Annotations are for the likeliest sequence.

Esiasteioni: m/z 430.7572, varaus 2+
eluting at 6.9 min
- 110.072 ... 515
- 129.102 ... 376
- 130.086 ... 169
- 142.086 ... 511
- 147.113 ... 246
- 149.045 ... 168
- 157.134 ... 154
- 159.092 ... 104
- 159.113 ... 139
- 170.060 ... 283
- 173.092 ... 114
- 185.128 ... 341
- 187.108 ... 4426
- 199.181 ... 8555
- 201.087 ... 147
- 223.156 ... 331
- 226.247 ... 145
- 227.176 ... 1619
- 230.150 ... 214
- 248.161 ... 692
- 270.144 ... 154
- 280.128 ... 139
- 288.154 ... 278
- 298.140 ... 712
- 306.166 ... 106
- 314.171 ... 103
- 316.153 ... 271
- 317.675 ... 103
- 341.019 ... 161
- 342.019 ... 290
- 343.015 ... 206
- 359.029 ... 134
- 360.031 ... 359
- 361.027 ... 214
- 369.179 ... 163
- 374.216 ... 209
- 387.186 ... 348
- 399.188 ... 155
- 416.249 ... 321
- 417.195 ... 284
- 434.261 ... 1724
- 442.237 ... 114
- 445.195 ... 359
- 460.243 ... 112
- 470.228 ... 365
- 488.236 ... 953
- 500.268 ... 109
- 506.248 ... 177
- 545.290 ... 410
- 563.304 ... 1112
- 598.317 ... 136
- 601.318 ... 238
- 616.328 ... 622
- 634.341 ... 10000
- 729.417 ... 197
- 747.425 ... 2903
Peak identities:
- y1+, 147.11
- y2+, 248.16
- y3+, 434.26
- y4+, 563.30
- y5+, 634.34
- y5++, 317.68
- y6+, 747.43
- y6++, 374.22
- b2+, 227.18
- y1-H2O+, 129.10
- y1-NH3+, 130.09
- y2-H2O+, 230.15
- y3-H2O+, 416.25
- y4-H2O+, 545.29
- y5-H2O+, 616.33
- y6-H2O+, 729.42
- a2+, 199.18
- int IA-CO, 157.13
- int AE-CO, 173.09
- int IA, 185.13
- int AE, 201.09
- int K(cm)T-H2O, 270.14
- int K(cm)T, 288.15
- int EK(cm)-H2O, 298.14
- int IAE, 314.17
- int EK(cm), 316.15
- int AEK(cm)-H2O, 369.18
- int AEK(cm), 387.19
- int EK(cm)T-H2O, 399.19
- int EK(cm)T, 417.20
- int AEK(cm)T, 488.24
- int IAEK(cm), 500.27
Top hit: IIAEK(cm)TK (75%)
Measured neutral mass: 859.500 Da

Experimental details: Organism of origin: Homo sapiens. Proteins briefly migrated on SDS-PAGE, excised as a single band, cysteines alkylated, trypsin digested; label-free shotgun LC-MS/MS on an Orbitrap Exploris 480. Conditions of this sample: material: ancient tooth. The enzyme used for digestion was trypsin. Measurements were performed with Orbitrap Exploris 480 as the instrument.